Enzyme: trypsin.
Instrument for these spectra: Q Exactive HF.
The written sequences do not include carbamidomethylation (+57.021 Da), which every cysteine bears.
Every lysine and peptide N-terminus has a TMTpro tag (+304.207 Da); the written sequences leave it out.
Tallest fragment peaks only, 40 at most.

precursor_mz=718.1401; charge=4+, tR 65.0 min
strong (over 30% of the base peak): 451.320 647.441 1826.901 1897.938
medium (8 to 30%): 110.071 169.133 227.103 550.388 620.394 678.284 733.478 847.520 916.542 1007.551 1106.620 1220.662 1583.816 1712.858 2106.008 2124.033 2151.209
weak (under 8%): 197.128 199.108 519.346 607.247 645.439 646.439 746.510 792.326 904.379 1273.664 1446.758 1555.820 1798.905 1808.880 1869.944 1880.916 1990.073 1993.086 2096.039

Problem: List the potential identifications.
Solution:
- TLTLNCVNPEHENAPEVPVK | very strong, 99%

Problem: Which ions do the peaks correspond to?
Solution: H immonium = 110.071 | internal-VP-CO = 169.133 | internal-VP = 197.128 | internal-PE-CO = 199.108 | internal-PE = 227.103 | y1 = 451.320 | b2 = 519.346 | y2 = 550.388 | internal-PEHEN = 607.247 | b3 = 620.394 | y3 = 647.441 | internal-PEHENA = 678.284 | b4 = 733.478 | y4 = 746.510 | b5 = 847.520 | b6 = 1007.551 | b7 = 1106.620 | b8 = 1220.662 | b10 = 1446.758 | a11 = 1555.820 | b11 = 1583.816 | b12 = 1712.858 | a13 = 1798.905 | b13-H2O = 1808.880 | b13 = 1826.901 | a14 = 1869.944 | b14-NH3 = 1880.916 | b14 = 1897.938 | a16 = 2096.039 | b16-H2O = 2106.008 | b16 = 2124.033

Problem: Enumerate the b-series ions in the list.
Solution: b2, b3, b4, b5, b6, b7, b8, b10, b11, b12, b13, b14 and b16.

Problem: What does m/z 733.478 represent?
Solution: m/z 733.478 is labelled b4, which refers to the first 4 residues (TLTL), charge 1+.